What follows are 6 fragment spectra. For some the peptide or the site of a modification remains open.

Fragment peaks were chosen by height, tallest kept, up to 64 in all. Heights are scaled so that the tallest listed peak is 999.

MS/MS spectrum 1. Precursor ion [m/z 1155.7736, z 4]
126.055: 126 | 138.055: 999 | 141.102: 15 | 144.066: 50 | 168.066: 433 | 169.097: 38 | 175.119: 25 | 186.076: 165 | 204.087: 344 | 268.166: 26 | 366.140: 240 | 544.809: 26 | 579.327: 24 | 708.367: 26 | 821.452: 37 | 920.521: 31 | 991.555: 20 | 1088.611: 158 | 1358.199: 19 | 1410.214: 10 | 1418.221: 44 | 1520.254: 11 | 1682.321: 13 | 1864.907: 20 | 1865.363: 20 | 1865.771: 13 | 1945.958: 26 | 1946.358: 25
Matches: unidentified

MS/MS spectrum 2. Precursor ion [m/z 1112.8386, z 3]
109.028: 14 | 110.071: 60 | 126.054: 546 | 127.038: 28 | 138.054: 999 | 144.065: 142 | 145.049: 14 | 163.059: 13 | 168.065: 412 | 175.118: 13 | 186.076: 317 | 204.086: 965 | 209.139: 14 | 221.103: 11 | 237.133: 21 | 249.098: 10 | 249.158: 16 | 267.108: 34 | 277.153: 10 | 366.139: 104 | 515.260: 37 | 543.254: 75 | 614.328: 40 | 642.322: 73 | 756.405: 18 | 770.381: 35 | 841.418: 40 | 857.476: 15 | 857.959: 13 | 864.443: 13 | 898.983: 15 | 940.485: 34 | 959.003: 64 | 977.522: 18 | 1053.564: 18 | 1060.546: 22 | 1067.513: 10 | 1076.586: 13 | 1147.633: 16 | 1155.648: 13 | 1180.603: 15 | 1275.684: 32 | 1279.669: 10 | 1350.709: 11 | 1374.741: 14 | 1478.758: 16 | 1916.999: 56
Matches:
1. YLEHVQAVITVN[Glycan:HexNAc4Hex5]ATR: highly likely, 90%
Peaks accounted for: 110.071 -> imm. H, 138.054 -> ox HexNAc fragment, 144.065 -> ox HexNAc fragment, 168.065 -> ox HexNAc-2H2O, 175.118 -> y1, 186.076 -> ox HexNAc-H2O, 204.086 -> ox HexNAc, 209.139 -> internal-HV-CO, 237.133 -> internal-HV, 249.098 -> internal-EH-H2O, 249.158 -> a2, 267.108 -> internal-EH, 277.153 -> b2, 366.139 -> ox HexHexNAc, 515.260 -> a4, 543.254 -> b4, 614.328 -> a5, 642.322 -> b5, 770.381 -> b6, 841.418 -> b7, 940.485 -> b8, 959.003 -> Y1 2+, 1053.564 -> b9, 1060.546 -> Y2 2+, 1350.709 -> b12-NH3, 1916.999 -> Y1

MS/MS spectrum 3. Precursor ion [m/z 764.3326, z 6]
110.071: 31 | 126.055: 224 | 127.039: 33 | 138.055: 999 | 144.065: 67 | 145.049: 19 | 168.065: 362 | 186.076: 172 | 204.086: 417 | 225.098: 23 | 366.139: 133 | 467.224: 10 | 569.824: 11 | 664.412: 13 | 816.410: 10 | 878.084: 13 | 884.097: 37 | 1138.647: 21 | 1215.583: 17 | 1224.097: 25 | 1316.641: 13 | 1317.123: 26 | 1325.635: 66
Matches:
1. HSIEHFNNNTDHSHLFTLRK plus an N-glycan near 2134 Da; its composition is open: highly likely, 90%
Peaks accounted for: 110.071 -> imm. H, 138.055 -> ox HexNAc fragment, 144.065 -> ox HexNAc fragment, 168.065 -> ox HexNAc-2H2O, 186.076 -> ox HexNAc-H2O, 204.086 -> ox HexNAc, 225.098 -> b2, 366.139 -> ox HexHexNAc, 467.224 -> b4, 569.824 -> y9 2+, 664.412 -> y5, 816.410 -> Y0 3+, 884.097 -> Y1 3+, 1138.647 -> y9, 1224.097 -> Y0 2+, 1325.635 -> Y1 2+

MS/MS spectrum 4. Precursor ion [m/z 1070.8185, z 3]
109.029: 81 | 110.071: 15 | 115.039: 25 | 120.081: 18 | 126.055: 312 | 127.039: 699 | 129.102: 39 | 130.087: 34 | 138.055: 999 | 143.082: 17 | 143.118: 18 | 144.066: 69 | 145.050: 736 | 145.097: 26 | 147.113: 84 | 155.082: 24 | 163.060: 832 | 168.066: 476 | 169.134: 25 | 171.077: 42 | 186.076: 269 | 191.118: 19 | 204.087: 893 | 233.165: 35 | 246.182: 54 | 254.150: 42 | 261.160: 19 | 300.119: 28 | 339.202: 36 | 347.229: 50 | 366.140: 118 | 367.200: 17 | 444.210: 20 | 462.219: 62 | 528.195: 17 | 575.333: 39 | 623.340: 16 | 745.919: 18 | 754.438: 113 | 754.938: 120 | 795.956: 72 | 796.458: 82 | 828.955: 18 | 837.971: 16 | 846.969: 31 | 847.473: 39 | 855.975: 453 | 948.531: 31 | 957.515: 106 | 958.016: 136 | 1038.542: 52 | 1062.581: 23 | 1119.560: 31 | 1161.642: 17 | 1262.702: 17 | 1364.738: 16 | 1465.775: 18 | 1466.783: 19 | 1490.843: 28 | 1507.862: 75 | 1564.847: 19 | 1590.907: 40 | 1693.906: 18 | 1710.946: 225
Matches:
1. IFGTRPLYN[Glycan:HexNAc2Hex8]VTVK: highly likely, 90%
Peaks accounted for: 120.081 -> imm. F, 129.102 -> y1-H2O, 130.087 -> y1-NH3, 138.055 -> ox HexNAc fragment, 144.066 -> ox HexNAc fragment, 147.113 -> y1, 168.066 -> ox HexNAc-2H2O, 186.076 -> ox HexNAc-H2O, 204.087 -> ox HexNAc, 233.165 -> a2, 246.182 -> y2, 261.160 -> b2, 347.229 -> y3, 366.140 -> ox HexHexNAc, 528.195 -> ox Hex2HexNAc, 575.333 -> b5, 623.340 -> b11-NH3 2+, 754.438 -> Y0 2+, 754.938 -> Y0 2+ iso1, 855.975 -> Y1 2+, 948.531 -> b8, 957.515 -> Y2 2+, 958.016 -> Y2 2+ iso1, 1038.542 -> Y3 2+, 1062.581 -> b9, 1119.560 -> Y4 2+, 1161.642 -> b10, 1262.702 -> b11, 1507.862 -> Y0, 1710.946 -> Y1

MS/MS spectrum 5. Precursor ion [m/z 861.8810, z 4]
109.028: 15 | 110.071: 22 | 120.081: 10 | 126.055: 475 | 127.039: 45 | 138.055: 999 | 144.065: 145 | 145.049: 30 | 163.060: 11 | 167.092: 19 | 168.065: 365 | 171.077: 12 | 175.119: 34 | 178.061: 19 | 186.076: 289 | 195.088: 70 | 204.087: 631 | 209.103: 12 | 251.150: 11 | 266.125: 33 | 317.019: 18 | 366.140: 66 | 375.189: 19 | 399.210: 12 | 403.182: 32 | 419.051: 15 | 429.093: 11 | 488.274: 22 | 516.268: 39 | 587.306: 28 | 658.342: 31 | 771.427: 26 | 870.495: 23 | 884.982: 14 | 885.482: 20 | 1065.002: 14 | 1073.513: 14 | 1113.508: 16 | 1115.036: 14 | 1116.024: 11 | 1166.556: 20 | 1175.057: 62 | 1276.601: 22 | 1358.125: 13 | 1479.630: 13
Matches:
1. GHAHLAALVNHDSYN[Glycan:HexNAc4Hex3]FSHR: highly likely, 90%
Peaks accounted for: 110.071 -> imm. H, 120.081 -> imm. F, 138.055 -> ox HexNAc fragment, 144.065 -> ox HexNAc fragment, 167.092 -> a2, 168.065 -> ox HexNAc-2H2O, 175.119 -> y1, 186.076 -> ox HexNAc-H2O, 195.088 -> b2, 204.087 -> ox HexNAc, 209.103 -> internal-HA, 251.150 -> internal-HL, 266.125 -> b3, 366.140 -> ox HexHexNAc, 375.189 -> a4, 399.210 -> y3, 403.182 -> b4, 488.274 -> a5, 516.268 -> b5, 587.306 -> b6, 658.342 -> b7, 771.427 -> b8, 870.495 -> b9, 1073.513 -> Y0 2+, 1175.057 -> Y1 2+, 1276.601 -> Y2 2+

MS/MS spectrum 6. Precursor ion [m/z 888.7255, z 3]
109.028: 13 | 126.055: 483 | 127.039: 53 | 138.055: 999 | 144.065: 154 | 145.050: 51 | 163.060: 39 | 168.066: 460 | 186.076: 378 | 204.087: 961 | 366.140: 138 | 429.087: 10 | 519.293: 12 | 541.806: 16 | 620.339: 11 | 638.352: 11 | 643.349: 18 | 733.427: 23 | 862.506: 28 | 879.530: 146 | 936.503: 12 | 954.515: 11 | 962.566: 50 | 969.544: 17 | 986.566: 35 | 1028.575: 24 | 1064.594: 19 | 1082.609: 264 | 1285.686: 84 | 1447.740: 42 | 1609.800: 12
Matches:
1. KLN[Glycan:HexNAc4Hex6]YTLK: highly likely, 90%
Peaks accounted for: 138.055 -> ox HexNAc fragment, 144.065 -> ox HexNAc fragment, 168.066 -> ox HexNAc-2H2O, 186.076 -> ox HexNAc-H2O, 204.087 -> ox HexNAc, 366.140 -> ox HexHexNAc, 519.293 -> b4, 541.806 -> Y1 2+, 620.339 -> b5, 638.352 -> y5, 643.349 -> Y2 2+, 733.427 -> b6, 879.530 -> Y0, 1082.609 -> Y1, 1285.686 -> Y2, 1447.740 -> Y3, 1609.800 -> Y4

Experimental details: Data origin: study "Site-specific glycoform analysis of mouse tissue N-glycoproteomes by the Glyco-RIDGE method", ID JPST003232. Source species: Mus musculus. The study maps site-specific N-glycoforms across six mouse tissues (kidney, liver, pancreas, spleen, stomach, testis) to compare glycan heterogeneity between tissues. It uses an MS1-based glycopeptide detection method (Glyco-RIDGE). Glycopeptides were desialylated and some were fractionated on reversed-phase (ODS) before LC-MS. Tissue proteins digested, glycopeptides enriched and desialylated (sialidase), optionally fractionated on ODS; analysed on monolithic column nanoLC with LTQ Orbitrap Velos, data-dependent HCD. Sample conditions: material: pancreas. Peptides were generated by digestion with trypsin. The mass spectrometer was LTQ Orbitrap Velos.